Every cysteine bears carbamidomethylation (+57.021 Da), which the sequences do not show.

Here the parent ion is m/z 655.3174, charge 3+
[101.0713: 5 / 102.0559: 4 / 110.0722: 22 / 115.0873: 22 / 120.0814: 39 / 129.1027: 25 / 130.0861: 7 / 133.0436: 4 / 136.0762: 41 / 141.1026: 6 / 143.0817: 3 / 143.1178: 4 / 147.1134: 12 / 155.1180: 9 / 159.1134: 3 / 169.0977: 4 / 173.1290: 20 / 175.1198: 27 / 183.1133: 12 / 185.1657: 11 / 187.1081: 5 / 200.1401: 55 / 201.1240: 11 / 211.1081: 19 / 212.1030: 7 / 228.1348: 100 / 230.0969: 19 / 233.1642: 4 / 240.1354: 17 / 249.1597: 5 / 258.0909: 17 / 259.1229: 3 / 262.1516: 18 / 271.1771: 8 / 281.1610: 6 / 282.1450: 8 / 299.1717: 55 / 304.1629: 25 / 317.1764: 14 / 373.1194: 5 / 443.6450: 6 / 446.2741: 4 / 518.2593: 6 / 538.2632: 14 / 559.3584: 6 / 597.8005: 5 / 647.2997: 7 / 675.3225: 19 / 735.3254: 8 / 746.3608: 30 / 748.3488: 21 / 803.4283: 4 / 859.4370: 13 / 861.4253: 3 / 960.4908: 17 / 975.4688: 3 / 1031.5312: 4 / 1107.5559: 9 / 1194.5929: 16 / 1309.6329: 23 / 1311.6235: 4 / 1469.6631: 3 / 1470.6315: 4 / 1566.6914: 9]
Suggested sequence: NLAVPCN[Deamidated]SFTLAHFESR [99%]
Modifications: deamidation on N7
Formula: C86H130N24O27S
Precursor mass error: +2.3 ppm
Intensity explained: 60%
Backbone bonds with an ion: 13 of 16
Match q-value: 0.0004
Observed mass: 1962.930 Da
Matched peaks: imm(E) (102.0559) | imm(H) (110.0722) | imm(F) (120.0814) | imm(C(cam)) (133.0436) | y1 (175.1198) | a2 (200.1401) | b2-NH3 (211.1081) | b2 (228.1348) | internal PC-CO (230.0969) | internal PC (258.0909) | y2 (262.1516) | a3 (271.1771) | b3-H2O (281.1610) | b3-NH3 (282.1450) | b3 (299.1717) | internal PCN[Deamidated] (373.1194) | y4 (538.2632) | y10++ (597.8005) | y5 (675.3225) | y12++ (735.3254) | y6 (746.3608) | y7 (859.4370) | y8 (960.4908) | y9 (1107.5559) | y10 (1194.5929) | y12 (1469.6631) | y13 (1566.6914)

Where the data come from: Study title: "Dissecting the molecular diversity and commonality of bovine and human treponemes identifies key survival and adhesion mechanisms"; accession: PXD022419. Recorded for this sample: material: cell pellet. The digesting enzyme was trypsin. The mass spectrometer was Q Exactive.